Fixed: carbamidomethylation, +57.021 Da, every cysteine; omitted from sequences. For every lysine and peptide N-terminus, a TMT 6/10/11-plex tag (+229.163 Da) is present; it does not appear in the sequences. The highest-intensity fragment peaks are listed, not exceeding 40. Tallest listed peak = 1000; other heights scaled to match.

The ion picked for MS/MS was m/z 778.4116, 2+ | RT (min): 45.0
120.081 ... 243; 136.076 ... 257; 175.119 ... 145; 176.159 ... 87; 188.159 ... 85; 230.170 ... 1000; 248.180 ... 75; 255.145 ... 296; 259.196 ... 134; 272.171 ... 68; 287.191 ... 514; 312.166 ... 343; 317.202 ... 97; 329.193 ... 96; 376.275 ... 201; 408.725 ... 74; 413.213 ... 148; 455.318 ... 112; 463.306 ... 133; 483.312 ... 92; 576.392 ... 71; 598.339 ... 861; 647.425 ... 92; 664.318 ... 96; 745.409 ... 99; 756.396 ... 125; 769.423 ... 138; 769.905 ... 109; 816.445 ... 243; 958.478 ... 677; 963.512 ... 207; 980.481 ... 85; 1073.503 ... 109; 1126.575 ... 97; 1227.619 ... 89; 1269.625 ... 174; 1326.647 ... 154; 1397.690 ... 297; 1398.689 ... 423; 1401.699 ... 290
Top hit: GPVDFAFYTGPR
Match probability: 0.99
Alternative assignments: nothing close
Mods: only the fixed ones; Calculated mass: 1554.8034 Da; Precursor mass error: +3.4 ppm; Matched intensity: 70%; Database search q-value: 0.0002; Precursor neutral mass: 1554.809 Da; Order taken from the database: P2-V3
Labelled peaks: [(120.081, "immonium F"), (136.076, "immonium Y"), (175.119, "y(1)+"), (230.170, "intact tag"), (255.145, "y(2)-NH3+"), (259.196, "a(1)+"), (272.171, "y(2)+"), (287.191, "b(1)+"), (312.166, "y(3)-NH3+"), (329.193, "y(3)+"), (413.213, "y(4)-NH3+"), (455.318, "a(3)+"), (483.312, "b(3)+"), (598.339, "b(4)+"), (745.409, "b(5)+"), (816.445, "b(6)+"), (958.478, "y(8)+"), (963.512, "b(7)+"), (1073.503, "y(9)+"), (1126.575, "b(8)+"), (1227.619, "b(9)+"), (1269.625, "y(11)+")]

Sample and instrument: Sample origin: Oceanidesulfovibrio marinus. Sample conditions: run type: fraction series; strain: CS1; material: cells. Cleaved with trypsin. Mass spectrometer: Q Exactive Plus. Fragmentation method: HCD.